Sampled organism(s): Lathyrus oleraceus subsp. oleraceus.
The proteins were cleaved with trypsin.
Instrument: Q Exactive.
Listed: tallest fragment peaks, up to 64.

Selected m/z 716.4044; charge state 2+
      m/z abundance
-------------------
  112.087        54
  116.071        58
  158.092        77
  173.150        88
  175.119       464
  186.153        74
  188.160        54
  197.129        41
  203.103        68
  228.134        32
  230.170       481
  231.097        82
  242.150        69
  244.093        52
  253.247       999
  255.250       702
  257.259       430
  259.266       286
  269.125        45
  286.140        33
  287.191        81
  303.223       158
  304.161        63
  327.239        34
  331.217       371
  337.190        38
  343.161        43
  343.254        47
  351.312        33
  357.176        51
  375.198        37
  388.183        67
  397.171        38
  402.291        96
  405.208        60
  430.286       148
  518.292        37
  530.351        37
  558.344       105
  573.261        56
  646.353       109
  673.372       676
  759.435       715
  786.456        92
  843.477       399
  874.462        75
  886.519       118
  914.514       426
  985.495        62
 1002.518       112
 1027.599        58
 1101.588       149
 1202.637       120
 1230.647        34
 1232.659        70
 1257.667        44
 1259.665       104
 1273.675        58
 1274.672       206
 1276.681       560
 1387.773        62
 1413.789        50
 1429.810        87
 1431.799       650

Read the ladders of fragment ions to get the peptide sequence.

The precursor ion at m/z 716.4044 carries charge 2+, so its neutral mass is 1430.794 Da.

From a start of water plus a proton (19.018), the y ions read from the C-terminal end:
y1 175.119: +156.101 = R
y2 304.161: +129.042 = E
y3 405.208: +101.047 = T
y4 518.292: +113.084 = L/I
y? 646.353: +128.061 = a gap consistent with Q, or A + G
y? 759.435: +113.082 = L/I
y? 874.462: +115.027 = D
y? 1002.518: +128.056 = Q
y? 1101.588: +99.070 = V
Going from the last y ion to the whole peptide (MH+): 330.21 = T with the terminal +229.16

From the N-terminus, the b series, with one proton (1.007) as its origin:
b1 331.217: +330.210 = T with the terminal +229.16
b2 430.286: +99.069 = V
b3 558.344: +128.058 = Q
b4 673.372: +115.028 = D
b5 786.456: +113.084 = L/I
b6 843.477: +57.021 = G
b7 914.514: +71.037 = A
b8 1027.599: +113.085 = L/I
Remainder from the last b ion to MH+ minus water: 386.19 = a gap that this step does not resolve

Match: (+229.16)-TVQDLGAITER, calculated mass 1430.793 Da. The masses do not tell L from I, so that choice is not read from the ladders.

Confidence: 99%
Explained peaks: imm R-NH3 112.087, y1-NH3 158.092, y1 175.119, int TE-CO 203.103, int VQ 228.134, cleaved tag 230.170, int TE 231.097, int LGA 242.150, int QD 244.093, int DLG 286.140, a1 303.223, y2 304.161, b1 331.217, int VQD 343.161, int QDL 357.176, y3-NH3 388.183, a2 402.291, y3 405.208, b2 430.286, y4 518.292, a3 530.351, b3 558.344, y6 646.353, b4 673.372, y7 759.435, b5 786.456, b6 843.477, y8 874.462, a7 886.519, b7 914.514, y9-NH3 985.495, y9 1002.518, b8 1027.599, y10 1101.588, parent 1431.799